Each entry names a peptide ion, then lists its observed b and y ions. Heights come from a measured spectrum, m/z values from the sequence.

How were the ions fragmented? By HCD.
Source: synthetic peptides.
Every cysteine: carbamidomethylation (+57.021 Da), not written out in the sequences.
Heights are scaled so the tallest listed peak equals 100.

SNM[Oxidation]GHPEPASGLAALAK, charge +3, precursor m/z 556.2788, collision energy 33
147.1128 25 y1+
202.0822 30 b2+
218.1499 34 y2+
237.1577 1 y5++
293.6998 3 y6++
331.2340 24 y3+
349.1176 5 b3+
365.7265 2 y8++
385.1503 12 b7++
402.2711 30 y4+
433.6767 11 b8++
449.7715 38 y10++
469.1953 6 b9++
473.3082 63 y5+
541.2220 6 b11++
543.1980 27 b5+
562.8192 5 y12++
586.3923 16 y6+
597.7640 2 b12++
631.3486 3 y13++
633.2826 2 b13++
640.2508 4 b6+
643.4138 52 y7+
659.8593 4 y14++
668.8011 1 b14++
730.4457 100 y8+
733.3770 18 y15++
769.2933 37 b7+
790.3985 4 y16++
801.4828 30 y9+
898.5356 56 y10+
937.3832 10 b9+
1024.4153 2 b10+
1027.5782 3 y11+
1081.4368 11 b11+
1124.6310 36 y12+

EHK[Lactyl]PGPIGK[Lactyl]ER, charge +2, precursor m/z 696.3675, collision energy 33
175.1190 11 y1+
267.1088 33 b2+
463.2587 4 y8++
467.2249 37 b3+
561.2991 4 y4+
563.3168 5 y9++
674.3832 2 y5+
771.4359 3 y6+
828.4574 6 y7+
925.5101 100 y8+
1125.6262 15 y9+

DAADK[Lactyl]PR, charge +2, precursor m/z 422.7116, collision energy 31
175.1190 43 y1+
187.0713 87 b2+
258.1085 10 b3+
272.1717 44 y2+
287.1294 3 b5++
294.1610 6 y4++
329.6796 11 y5++
373.1354 5 b4+
472.2878 49 y3+
587.3148 78 y4+
658.3519 100 y5+
729.3890 2 y6+

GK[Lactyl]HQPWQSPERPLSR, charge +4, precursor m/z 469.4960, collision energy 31
175.0923 2 b4+++
175.1190 54 y1+
253.1487 2 y6+++
258.1448 13 b2+
262.1348 7 b4++
285.4996 5 y7+++
310.6612 2 b5++
312.1559 13 b7+++
314.5103 4 y8+++
314.6981 12 y5++
341.1665 8 b8+++
375.2350 12 y3+
395.2037 20 b3+
403.7008 15 b6++
427.7458 58 y7++
451.5739 14 y11+++
467.7301 6 b7++
471.2618 100 y8++
472.2878 27 y4+
523.2623 48 b4+
535.2911 84 y9++
539.9464 2 y13+++
620.3151 11 b5+
628.3307 19 y10++
628.3889 1 y5+
676.8571 12 y11++
702.3444 1 b11++
806.3944 8 b6+
807.4128 1 b13++
934.4530 1 b7+

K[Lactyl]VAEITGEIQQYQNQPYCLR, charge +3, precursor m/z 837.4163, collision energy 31
175.1190 98 y1+
288.2030 36 y2+
300.1918 90 b2+
354.6785 15 y5++
371.2289 48 b3+
386.2160 4 b7++
418.7078 1 y6++
450.7373 6 b8++
500.2715 84 b4+
507.2793 10 b9++
539.7585 7 y8++
571.3086 4 b10++
611.2970 9 y4+
613.3555 35 b5+
635.3379 16 b11++
708.3497 9 y5+
714.4033 22 b6+
716.8696 5 b12++
771.4247 20 b7+
900.4673 100 b8+
950.4512 8 y7+
1005.9887 3 y16++
1013.5513 21 b9+
1078.5099 1 y8+
1141.6100 14 b10+
1269.6685 13 b11+
1432.7318 3 b12+